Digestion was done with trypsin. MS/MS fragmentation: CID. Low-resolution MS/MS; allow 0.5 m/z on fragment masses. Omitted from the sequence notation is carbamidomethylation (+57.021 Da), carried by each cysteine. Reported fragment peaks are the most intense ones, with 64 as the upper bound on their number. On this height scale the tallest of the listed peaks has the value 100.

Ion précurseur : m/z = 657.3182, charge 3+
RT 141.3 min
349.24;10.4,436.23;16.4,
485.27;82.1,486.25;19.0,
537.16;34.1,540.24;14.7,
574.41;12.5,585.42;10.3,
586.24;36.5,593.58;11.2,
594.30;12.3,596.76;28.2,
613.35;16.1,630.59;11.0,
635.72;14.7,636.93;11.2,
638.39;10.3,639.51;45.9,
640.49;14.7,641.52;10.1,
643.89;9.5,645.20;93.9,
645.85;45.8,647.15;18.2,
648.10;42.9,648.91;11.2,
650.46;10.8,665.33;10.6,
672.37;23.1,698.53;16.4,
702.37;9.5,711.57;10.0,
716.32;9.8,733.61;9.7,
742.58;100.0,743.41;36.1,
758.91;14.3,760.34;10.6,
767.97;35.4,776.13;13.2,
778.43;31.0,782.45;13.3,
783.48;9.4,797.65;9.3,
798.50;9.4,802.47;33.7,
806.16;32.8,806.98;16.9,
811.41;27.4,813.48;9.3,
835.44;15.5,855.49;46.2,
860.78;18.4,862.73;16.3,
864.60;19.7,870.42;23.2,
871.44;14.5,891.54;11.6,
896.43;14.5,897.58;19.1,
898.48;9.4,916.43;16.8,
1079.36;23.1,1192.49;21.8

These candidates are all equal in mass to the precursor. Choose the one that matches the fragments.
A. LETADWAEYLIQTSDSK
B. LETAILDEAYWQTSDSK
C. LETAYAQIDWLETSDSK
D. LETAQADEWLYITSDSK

A, namely LETADWAEYLIQTSDSK.

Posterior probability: 99%
Identified fragments: 349.24 (y3), 436.23 (y4), 537.16 (y5), 540.24 (b9++), 596.76 (b10++), 665.33 (y6), 716.32 (b6), 758.91 (b13-H2O++), 760.34 (y7-H2O), 767.97 (b13++), 778.43 (y7 or y13++), 802.47 (b14-H2O++), 811.41 (b14++), 864.60 (y15++), 891.54 (y8), 916.43 (b8), 1079.36 (b9), 1192.49 (b10)